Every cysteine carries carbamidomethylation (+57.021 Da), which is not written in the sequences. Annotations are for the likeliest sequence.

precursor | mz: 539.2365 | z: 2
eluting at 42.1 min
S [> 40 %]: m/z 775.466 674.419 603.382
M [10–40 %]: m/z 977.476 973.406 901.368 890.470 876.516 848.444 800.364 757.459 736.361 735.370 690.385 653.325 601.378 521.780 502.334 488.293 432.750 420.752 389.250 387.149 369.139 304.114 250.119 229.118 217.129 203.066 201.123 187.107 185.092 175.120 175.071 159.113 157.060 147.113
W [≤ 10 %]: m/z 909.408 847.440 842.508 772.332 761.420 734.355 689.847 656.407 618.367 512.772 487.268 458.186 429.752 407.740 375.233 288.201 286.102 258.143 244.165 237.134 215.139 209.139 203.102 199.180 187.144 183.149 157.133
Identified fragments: 175.120 y1 +R | 375.233 y3 +LS | 653.325 y5 +DY | 800.364 y6 +M[Oxidation] | 736.361 y6-CH4SO | 250.119 a2
Proposed peptide: NYM[Oxidation]DYLSR
Estimated probability: 90%
Modified residues: oxidation on M3 | Formula: C46H68N12O16S | Calculated monoisotopic mass: 1076.4597 Da | Matched intensity: 8% | Cleavages seen: 4 of 7 | Protein match: Exocyst complex component 1 (EXOC1, F1MC63) | Precursor neutral mass: 1076.458 Da | Residues whose order the peaks leave open: N1-Y2, D4-Y5, L6-S7
Probably co-isolated: SDTTATLTIR, charge 2, m/z 539.79; its peaks: 203.066 b2 | 288.201 y2 | 304.114 b3 | 389.250 y3 | 502.334 y4 | 603.382 y5 | 674.419 y6 | 775.466 y7 | 876.516 y8

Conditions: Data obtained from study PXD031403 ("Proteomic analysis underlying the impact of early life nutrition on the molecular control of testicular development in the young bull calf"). The sample was prepared from Bos taurus. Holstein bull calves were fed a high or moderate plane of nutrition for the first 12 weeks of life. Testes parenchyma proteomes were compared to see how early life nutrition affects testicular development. Testis tissue homogenized, digested with PreOmics iST kit; label-free DDA on Q Exactive HF-X with M-Class UPLC, C18 column, 85 min gradient. The sample: material: testes parenchyma. The enzyme used for digestion was trypsin. Method used for fragmentation: HCD.